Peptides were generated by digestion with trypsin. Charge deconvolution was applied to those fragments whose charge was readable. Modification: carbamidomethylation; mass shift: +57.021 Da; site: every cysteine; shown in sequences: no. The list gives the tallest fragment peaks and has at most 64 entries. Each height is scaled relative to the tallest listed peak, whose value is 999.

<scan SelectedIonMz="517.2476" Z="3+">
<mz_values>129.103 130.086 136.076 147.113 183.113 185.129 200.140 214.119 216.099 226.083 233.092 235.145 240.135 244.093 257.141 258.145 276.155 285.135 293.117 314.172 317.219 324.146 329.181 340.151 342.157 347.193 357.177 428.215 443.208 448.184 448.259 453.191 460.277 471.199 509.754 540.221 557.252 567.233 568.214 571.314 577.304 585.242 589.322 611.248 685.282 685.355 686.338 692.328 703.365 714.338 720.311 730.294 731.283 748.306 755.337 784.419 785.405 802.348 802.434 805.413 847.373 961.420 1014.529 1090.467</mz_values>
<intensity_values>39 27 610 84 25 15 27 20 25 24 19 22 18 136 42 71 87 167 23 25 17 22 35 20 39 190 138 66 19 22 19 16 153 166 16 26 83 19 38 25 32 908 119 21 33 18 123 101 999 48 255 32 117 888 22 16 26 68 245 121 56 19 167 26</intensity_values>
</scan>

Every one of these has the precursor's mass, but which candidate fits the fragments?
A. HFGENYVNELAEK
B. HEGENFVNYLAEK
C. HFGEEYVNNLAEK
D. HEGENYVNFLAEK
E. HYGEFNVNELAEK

Answer: A

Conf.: 99%
Peak labels:
* 129.103 = y1-H2O
* 130.086 = y1-NH3
* 136.076 = imm(Y)
* 147.113 = y1
* 185.129 = internal LA
* 214.119 = internal VN
* 216.099 = internal EN-CO
* 226.083 = internal EN-H2O
* 244.093 = internal EN
* 257.141 = a2
* 258.145 = y2-H2O
* 276.155 = y2
* 285.135 = b2
* 314.172 = internal ELA
* 324.146 = b3-H2O
* 329.181 = y3-H2O
* 342.157 = b3
* 347.193 = y3
* 357.177 = internal NEL
* 428.215 = internal NELA
* 448.184 = internal FGEN
* 453.191 = b4-H2O
* 460.277 = y4
* 471.199 = b4
* 557.252 = a5
* 567.233 = b5-H2O
* 568.214 = b5-NH3
* 571.314 = y5-H2O
* 585.242 = b5
* 589.322 = y5
* 685.355 = y6-H2O
* 686.338 = y6-NH3
* 703.365 = y6
* 720.311 = a6
* 730.294 = b6-H2O
* 731.283 = b6-NH3
* 748.306 = b6
* 784.419 = y7-H2O
* 785.405 = y7-NH3
* 802.434 = y7
* 847.373 = b7
* 961.420 = b8
* 1090.467 = b9